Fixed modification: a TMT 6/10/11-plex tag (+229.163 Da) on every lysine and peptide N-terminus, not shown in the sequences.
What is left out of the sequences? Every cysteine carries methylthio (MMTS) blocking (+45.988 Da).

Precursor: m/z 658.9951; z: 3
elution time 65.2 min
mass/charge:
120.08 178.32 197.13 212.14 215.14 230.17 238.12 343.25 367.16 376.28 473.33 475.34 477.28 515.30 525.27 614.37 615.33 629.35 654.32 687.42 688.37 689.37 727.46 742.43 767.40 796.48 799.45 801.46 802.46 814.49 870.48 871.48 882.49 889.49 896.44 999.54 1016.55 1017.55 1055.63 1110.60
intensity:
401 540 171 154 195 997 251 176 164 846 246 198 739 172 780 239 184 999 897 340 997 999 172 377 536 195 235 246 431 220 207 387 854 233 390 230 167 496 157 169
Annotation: y(1) at 376.28; y(2) at 525.27; y(3) at 654.32; y(4) at 767.40; y(5) at 896.44; b(4) at 629.35; b(5) at 742.43; b(6) at 799.45; b(7)-H3PO4 at 882.49; b(9)-H3PO4 at 1110.60; whole tag at 230.17
Best hit: AVNDLGT(+79.97)VEIECK
Match confidence: confident
Theoretical neutral mass: 1973.9609 Da | Mass error: +1.3 ppm | Backbone bonds with an ion: 8 of 12 | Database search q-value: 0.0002 | Organism: Mus musculus | Residues whose order the peaks leave open: A1-D4, T7-V8

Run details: Sample species: Mus musculus. Experimental condition: strain: C57BL/6J; material: quadriceps muscle; extract: TiO2 phosphopeptide enrichment (acetyl-lysine flow-through); sex: male; mixed groups: young, aged, aged + Corylin, pooled reference. The protease here was trypsin. The instrument in this experiment was Orbitrap Fusion Lumos.